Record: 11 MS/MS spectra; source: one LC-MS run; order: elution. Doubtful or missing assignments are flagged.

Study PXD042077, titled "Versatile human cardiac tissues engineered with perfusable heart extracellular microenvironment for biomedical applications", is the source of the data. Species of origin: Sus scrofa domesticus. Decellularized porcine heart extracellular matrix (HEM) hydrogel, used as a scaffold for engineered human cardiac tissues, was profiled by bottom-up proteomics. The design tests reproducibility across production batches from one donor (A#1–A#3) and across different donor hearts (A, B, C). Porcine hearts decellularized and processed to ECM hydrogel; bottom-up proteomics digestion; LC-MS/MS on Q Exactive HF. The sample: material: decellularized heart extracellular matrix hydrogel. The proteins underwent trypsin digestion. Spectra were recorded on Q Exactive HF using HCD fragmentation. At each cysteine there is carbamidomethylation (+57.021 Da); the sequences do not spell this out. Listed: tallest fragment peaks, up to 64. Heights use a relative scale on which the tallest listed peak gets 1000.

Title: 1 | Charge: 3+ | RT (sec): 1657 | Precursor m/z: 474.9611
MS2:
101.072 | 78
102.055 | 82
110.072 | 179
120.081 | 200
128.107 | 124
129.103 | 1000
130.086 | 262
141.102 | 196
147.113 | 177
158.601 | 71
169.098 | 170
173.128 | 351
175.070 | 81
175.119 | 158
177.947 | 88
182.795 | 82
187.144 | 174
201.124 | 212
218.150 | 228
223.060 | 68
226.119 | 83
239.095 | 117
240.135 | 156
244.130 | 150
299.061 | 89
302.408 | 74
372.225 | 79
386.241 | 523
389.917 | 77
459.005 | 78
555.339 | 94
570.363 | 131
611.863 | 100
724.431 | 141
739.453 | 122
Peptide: VTIKDKPAAIPAAK (90%)
Bonds covered: 6 of 13
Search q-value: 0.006
Peaks accounted for: 147.113: y1 +K, 218.150: y2 +A, 386.241: y4 +PA, 570.363: y6 +AI, 555.339: y11^2, 201.124: b2 +VT, 129.103: y1-18, 130.086: y1-17, 173.128: a2, 240.135: PAA internal, 372.225: KDK internal

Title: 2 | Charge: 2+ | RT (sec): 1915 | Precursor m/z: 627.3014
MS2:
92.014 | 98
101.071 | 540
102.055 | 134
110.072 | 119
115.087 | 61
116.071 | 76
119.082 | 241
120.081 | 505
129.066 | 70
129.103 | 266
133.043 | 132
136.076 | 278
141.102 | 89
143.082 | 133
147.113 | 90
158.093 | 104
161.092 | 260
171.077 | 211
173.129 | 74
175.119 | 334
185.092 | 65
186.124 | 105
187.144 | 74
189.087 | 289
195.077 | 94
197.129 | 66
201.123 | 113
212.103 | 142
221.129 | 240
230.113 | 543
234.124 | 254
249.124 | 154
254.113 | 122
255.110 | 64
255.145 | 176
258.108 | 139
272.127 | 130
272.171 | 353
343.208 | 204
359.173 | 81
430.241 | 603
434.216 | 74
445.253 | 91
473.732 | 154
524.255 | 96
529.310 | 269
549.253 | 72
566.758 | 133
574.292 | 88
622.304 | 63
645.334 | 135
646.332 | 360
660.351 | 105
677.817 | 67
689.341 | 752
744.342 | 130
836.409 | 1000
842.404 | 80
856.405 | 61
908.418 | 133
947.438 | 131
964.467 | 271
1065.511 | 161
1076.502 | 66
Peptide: TSTQFCVSAPR (99%)
Bonds covered: 9 of 10
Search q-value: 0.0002
Peaks accounted for: 175.119: y1 +R, 272.171: y2 +P, 343.208: y3 +A, 430.241: y4 +S, 529.310: y5 +V, 689.341: y6 +C, 836.409: y7 +F, 964.467: y8 +Q, 1065.511: y9 +T, 189.087: b2 +TS, 158.093: y1-17, 255.145: y2-17, 947.438: y8-17, 473.732: y8-18^2, 524.255: y9-18^2, 171.077: b2-18, 272.127: b3-18, 161.092: a2, 212.103: TQ-18 internal, 230.113: TQ internal, 101.071: imm Q, 120.081: imm F, 133.043: imm C(cam)

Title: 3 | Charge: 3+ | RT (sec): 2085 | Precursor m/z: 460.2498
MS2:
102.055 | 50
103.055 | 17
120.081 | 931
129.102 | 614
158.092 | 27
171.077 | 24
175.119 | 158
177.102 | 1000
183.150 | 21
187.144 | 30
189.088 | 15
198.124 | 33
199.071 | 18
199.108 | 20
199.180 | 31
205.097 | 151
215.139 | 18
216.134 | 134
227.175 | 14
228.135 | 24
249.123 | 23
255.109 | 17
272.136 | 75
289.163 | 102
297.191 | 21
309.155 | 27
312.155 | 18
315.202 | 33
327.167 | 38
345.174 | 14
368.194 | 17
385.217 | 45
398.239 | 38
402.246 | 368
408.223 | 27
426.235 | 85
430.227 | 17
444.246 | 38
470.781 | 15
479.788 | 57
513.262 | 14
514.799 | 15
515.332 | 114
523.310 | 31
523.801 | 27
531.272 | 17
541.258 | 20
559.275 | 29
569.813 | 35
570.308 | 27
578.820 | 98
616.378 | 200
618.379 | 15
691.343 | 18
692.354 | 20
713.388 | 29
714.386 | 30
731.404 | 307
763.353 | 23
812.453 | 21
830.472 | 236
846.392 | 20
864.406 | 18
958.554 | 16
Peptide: GFESKVDTILNR (99%)
Bonds covered: 9 of 11
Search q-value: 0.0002
Peaks accounted for: 175.119: y1 +R, 289.163: y2 +N, 402.246: y3 +L, 515.332: y4 +I, 616.378: y5 +T, 731.404: y6 +D, 830.472: y7 +V, 479.788: y8^2 +K, 205.097: b2 +GF, 864.406: b8, 158.092: y1-17, 272.136: y2-17, 385.217: y3-17, 713.388: y6-18, 470.781: y8-18^2, 578.820: y10-18^2, 846.392: b8-18, 177.102: a2, 187.144: TI-28 internal, 198.124: SK-18 internal, 199.180: IL-28 internal, 215.139: TI internal, 216.134: SK internal, 227.175: IL internal, 228.135: LN internal, 297.191: SKV-18 internal, 315.202: SKV internal, 327.167: ESK-18 internal, 345.174: ESK internal, 430.227: SKVD internal, 444.246: ESKV internal, 102.055: imm E, 120.081: imm F

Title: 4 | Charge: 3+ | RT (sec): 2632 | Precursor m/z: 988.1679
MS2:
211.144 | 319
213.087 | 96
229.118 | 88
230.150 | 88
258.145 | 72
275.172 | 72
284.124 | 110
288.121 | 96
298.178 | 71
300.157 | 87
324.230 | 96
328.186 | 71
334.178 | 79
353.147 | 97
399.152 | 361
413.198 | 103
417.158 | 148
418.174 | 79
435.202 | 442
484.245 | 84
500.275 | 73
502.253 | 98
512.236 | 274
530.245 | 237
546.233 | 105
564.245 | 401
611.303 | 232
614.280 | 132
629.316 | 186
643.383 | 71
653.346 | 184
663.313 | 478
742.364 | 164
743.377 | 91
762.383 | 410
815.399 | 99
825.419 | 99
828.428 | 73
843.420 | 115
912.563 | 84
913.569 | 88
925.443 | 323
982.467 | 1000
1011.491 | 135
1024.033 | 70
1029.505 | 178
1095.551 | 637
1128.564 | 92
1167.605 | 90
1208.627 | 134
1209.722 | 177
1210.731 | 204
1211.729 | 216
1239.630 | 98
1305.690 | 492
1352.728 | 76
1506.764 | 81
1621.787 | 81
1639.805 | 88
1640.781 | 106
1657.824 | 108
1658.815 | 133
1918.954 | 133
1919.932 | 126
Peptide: ETADLVWTKPLSDGGSPILGYVVECQK (99%)
Bonds covered: 18 of 26
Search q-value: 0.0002
Peaks accounted for: 275.172: y2 +QK, 435.202: y3 +C, 564.245: y4 +E, 663.313: y5 +V, 762.383: y6 +V, 925.443: y7 +Y, 982.467: y8 +G, 1095.551: y9 +L, 1208.627: y10 +I, 1305.690: y11 +P, 653.346: y11^2, 1506.764: y14 +GGS, 1621.787: y15 +D, 1918.954: y18 +PLS, 1024.033: y19^2 +K, 1167.605: y21^2 +WT, 417.158: b4, 530.245: b5 +L, 629.316: b6 +V, 815.399: b7 +W, 1657.824: b16, 258.145: y2-17, 418.174: y3-17, 546.233: y4-18, 213.087: b2-18, 284.124: b3-18, 399.152: b4-18, 512.236: b5-18, 611.303: b6-18, 1639.805: b16-18, 1640.781: b16-17, 502.253: a5, 211.144: PL internal, 229.118: DL internal, 230.150: TK internal, 288.121: TAD internal, 298.178: PLS internal, 300.157: ADL internal, 324.230: PIL internal, 328.186: DLV internal, 334.178: LGY internal, 643.383: PILGYV internal, 1658.815: b16 13C

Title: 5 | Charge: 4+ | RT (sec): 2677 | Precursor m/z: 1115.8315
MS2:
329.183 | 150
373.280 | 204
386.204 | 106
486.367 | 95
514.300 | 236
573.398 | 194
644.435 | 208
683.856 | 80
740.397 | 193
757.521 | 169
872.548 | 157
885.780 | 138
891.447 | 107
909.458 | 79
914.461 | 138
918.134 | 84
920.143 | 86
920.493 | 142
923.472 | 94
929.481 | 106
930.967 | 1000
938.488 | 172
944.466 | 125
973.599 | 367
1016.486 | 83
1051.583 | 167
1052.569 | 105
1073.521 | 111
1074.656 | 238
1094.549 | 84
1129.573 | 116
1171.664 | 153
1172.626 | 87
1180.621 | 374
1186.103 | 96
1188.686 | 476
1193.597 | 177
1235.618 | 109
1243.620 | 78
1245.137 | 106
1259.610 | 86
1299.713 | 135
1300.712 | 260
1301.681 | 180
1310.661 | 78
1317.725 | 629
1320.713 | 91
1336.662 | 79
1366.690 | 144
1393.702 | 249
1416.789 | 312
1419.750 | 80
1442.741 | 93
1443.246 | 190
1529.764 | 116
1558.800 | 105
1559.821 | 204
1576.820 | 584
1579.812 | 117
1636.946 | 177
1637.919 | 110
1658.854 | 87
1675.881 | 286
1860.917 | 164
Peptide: AGISGKPEPTIEWYKDDKELQTNALVCVENTTDLASILIK (99%)
Bonds covered: 26 of 39
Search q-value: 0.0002
Peaks accounted for: 373.280: y3 +LIK, 486.367: y4 +I, 573.398: y5 +S, 644.435: y6 +A, 757.521: y7 +L, 872.548: y8 +D, 973.599: y9 +T, 1074.656: y10 +T, 1188.686: y11 +N, 1317.725: y12 +E, 1416.789: y13 +V, 1576.820: y14 +C, 1675.881: y15 +V, 329.183: b4, 386.204: b5 +G, 514.300: b6 +K, 740.397: b8 +PE, 938.488: b10 +PT, 1051.583: b11 +I, 1180.621: b12 +E, 1366.690: b13 +W, 683.856: b13^2, 1529.764: b14 +Y, 944.466: b17^2 +KDD, 1129.573: b20^2 +KEL, 1193.597: b21^2 +Q, 1336.662: b24^2 +TNA, 891.447: b24^3, 1442.741: b26^2 +LV, 1171.664: y11-17, 1299.713: y12-18, 1300.712: y12-17, 1558.800: y14-18, 1559.821: y14-17, 1658.854: y15-17, 1393.702: y25-17^2, 920.493: b10-18, 1235.618: b22-17^2, 1443.246: b26^2 13C

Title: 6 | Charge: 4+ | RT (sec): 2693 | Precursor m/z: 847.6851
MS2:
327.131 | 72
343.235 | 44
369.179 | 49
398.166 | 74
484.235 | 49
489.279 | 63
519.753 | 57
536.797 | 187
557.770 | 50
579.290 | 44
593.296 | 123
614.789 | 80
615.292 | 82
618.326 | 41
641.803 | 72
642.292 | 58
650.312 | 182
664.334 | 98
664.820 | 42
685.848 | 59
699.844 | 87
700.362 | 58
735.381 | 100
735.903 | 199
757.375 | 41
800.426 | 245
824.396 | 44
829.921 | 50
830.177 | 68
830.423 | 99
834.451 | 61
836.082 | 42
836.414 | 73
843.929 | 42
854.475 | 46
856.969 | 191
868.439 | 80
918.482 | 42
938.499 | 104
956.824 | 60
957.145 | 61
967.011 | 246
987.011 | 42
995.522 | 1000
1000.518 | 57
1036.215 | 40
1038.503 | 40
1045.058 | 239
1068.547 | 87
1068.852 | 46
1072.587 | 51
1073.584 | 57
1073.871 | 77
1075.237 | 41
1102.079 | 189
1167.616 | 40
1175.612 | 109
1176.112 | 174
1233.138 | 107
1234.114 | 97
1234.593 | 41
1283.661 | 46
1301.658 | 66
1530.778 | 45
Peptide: APNDFKLHDFNVGGYIEAVLDRNLAENISR (99%)
Bonds covered: 16 of 29
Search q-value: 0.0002
Peaks accounted for: 489.279: y4, 618.326: y5 +E, 1072.587: y9, 536.797: y9^2, 735.903: y13^2, 800.426: y14^2 +E, 856.969: y15^2 +I, 938.499: y16^2 +Y, 967.011: y17^2 +G, 995.522: y18^2 +G, 1045.058: y19^2 +V, 1102.079: y20^2 +N, 1175.612: y21^2 +F, 1301.658: y23^2 +HD, 1073.871: y28^3, 829.921: y29^4 +P, 398.166: b4, 1038.503: b9, 519.753: b9^2, 650.312: b11^2 +FN, 699.844: b12^2 +V, 1283.661: y11-17, 987.011: y18-17^2, 641.803: b11-17^2, 327.131: PND internal, 830.177: y29^4 13C, 830.423: y29^4 13C2, 1073.584: y9 13C, 1176.112: y21^2 13C

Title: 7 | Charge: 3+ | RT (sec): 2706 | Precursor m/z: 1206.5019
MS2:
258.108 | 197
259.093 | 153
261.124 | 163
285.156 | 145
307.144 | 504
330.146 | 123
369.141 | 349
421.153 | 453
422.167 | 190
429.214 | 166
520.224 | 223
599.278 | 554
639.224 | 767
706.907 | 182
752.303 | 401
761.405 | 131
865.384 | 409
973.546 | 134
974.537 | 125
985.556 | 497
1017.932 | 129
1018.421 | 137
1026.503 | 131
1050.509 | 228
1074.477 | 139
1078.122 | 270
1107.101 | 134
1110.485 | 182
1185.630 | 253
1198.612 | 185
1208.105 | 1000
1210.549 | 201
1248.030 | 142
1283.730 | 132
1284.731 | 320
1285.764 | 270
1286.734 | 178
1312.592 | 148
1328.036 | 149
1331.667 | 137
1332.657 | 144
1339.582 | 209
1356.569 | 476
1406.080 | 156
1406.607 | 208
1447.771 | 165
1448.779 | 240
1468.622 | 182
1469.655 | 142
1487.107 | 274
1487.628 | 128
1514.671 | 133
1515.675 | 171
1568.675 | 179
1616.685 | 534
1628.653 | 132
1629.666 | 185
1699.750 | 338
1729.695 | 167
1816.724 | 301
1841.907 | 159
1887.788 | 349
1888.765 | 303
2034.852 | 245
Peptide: EEQPYCVGCFEALFASTCEECGKLIGCDCK (99%)
Bonds covered: 20 of 29
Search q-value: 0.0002
Peaks accounted for: 307.144: y2 +CK, 422.167: y3 +D, 639.224: y5 +GC, 752.303: y6 +I, 865.384: y7 +L, 1050.509: y9 +GK, 1210.549: y10 +C, 1339.582: y11 +E, 1468.622: y12 +E, 1628.653: y13 +C, 1729.695: y14 +T, 1816.724: y15 +S, 1887.788: y16 +A, 2034.852: y17 +F, 1017.932: y17^2, 1074.477: y18^2 +L, 1248.030: y21^2 +FEA, 1328.036: y22^2 +C, 1356.569: y23^2 +G, 1406.080: y24^2 +V, 259.093: b2 +EE, 1888.765: b16, 369.141: b3-18, 421.153: PYC internal, 520.224: PYCV internal, 1629.666: y13 13C

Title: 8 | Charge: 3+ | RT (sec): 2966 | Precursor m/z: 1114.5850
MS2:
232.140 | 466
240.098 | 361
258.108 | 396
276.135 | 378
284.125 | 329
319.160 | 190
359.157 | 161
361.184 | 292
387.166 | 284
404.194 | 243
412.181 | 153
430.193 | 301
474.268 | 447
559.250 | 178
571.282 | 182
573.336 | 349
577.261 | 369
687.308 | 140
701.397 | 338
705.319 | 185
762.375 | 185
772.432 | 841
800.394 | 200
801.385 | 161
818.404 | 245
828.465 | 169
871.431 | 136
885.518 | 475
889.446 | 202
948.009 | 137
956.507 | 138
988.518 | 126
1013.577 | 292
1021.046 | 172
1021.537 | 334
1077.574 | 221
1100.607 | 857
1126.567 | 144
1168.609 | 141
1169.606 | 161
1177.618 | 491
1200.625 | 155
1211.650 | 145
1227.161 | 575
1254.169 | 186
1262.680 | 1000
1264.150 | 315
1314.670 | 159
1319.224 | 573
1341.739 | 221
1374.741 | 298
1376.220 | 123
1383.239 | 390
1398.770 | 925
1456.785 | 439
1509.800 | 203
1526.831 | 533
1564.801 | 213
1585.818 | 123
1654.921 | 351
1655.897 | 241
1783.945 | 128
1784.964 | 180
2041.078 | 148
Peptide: ATEQFQLAVEALEQEKQGLQSQIAQVLEGR (99%)
Bonds covered: 23 of 29
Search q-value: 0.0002
Peaks accounted for: 232.140: y2 +GR, 361.184: y3 +E, 474.268: y4 +L, 573.336: y5 +V, 701.397: y6 +Q, 772.432: y7 +A, 885.518: y8 +I, 1013.577: y9 +Q, 1100.607: y10 +S, 1341.739: y12 +LQ, 1398.770: y13 +G, 1526.831: y14 +Q, 1654.921: y15 +K, 1783.945: y16 +E, 956.507: y17^2 +Q, 2041.078: y18 +E, 1021.046: y18^2, 1077.574: y19^2 +L, 1177.618: y21^2 +EA, 1227.161: y22^2 +V, 1262.680: y23^2 +A, 1319.224: y24^2 +L, 1383.239: y25^2 +Q, 1456.785: y26^2 +F, 430.193: b4, 577.261: b5 +F, 705.319: b6 +Q, 818.404: b7 +L, 889.446: b8 +A, 988.518: b9 +V, 1211.650: y11-17, 1509.800: y14-17, 948.009: y17-17^2, 1168.609: y21-18^2, 1254.169: y23-17^2, 1374.741: y25-17^2, 284.125: b3-18, 412.181: b4-18, 559.250: b5-18, 687.308: b6-18, 800.394: b7-18, 801.385: b7-17, 871.431: b8-18, 1376.220: b25-18^2, 240.098: EQ-18 internal, 258.108: EQ internal, 276.135: QF internal, 359.157: TEQ internal, 404.194: QFQ internal

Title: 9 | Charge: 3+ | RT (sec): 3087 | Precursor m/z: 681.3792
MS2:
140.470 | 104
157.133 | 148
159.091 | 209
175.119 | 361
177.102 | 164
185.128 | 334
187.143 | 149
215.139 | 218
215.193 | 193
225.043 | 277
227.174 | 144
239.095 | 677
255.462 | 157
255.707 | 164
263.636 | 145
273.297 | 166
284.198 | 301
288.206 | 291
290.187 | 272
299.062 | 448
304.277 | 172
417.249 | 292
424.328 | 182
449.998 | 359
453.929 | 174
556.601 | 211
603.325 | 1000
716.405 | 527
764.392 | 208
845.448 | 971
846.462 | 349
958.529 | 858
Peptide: LAVLSEESAALLELWELR (99%)
Bonds covered: 9 of 17
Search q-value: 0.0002
Peaks accounted for: 175.119: y1 +R, 288.206: y2 +L, 417.249: y3 +E, 603.325: y4 +W, 716.405: y5 +L, 845.448: y6 +E, 958.529: y7 +L, 185.128: b2 +LA, 284.198: b3 +V, 157.133: a2, 227.174: LL internal, 159.091: imm W

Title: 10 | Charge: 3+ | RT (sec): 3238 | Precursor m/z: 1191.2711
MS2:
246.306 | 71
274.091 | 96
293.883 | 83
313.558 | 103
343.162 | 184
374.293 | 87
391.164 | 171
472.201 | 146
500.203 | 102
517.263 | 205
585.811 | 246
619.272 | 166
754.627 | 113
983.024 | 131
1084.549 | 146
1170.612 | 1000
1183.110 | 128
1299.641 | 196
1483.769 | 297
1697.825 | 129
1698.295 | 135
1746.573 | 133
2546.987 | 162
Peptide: DLNEFVLWLEEADNITSVALEPGNEQQLKEK (60%)
Peaks accounted for: 1170.612: y10, 585.811: y10^2, 1299.641: y11 +E, 1483.769: y13 +AL, 343.162: b3 +DLN, 472.201: b4 +E, 619.272: b5 +F, 391.164: NEF internal

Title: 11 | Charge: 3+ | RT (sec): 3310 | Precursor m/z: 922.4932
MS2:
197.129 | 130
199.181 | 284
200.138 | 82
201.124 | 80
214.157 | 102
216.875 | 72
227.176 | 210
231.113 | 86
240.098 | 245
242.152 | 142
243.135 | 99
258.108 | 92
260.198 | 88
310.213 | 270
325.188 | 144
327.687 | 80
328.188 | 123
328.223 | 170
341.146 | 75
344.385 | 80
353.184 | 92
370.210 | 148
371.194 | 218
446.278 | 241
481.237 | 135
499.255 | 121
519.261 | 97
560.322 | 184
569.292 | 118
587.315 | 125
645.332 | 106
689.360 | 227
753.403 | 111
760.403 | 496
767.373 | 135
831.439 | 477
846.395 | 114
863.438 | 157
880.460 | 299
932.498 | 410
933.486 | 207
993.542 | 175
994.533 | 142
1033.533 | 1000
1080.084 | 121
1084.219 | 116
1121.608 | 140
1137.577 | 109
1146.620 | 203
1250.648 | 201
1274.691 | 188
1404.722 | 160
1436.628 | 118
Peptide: IITFYNQLQQLEQITTAAENWLK (99%)
Bonds covered: 15 of 22
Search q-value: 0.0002
Peaks accounted for: 260.198: y2 +LK, 446.278: y3 +W, 560.322: y4 +N, 689.360: y5 +E, 760.403: y6 +A, 831.439: y7 +A, 932.498: y8 +T, 1033.533: y9 +T, 1146.620: y10 +I, 1274.691: y11 +Q, 227.176: b2 +II, 328.223: b3 +T, 880.460: b7, 993.542: b8 +L, 1121.608: b9 +Q, 1137.577: y19-17^2, 310.213: b3-18, 863.438: b7-17, 199.181: a2, 214.157: QL-28 internal, 240.098: EQ-18 internal, 242.152: QL internal, 243.135: LE internal, 258.108: EQ internal, 353.184: QLE-18 internal, 370.210: QLQ internal, 371.194: QLE internal, 499.255: QQLE internal, 519.261: YNQL internal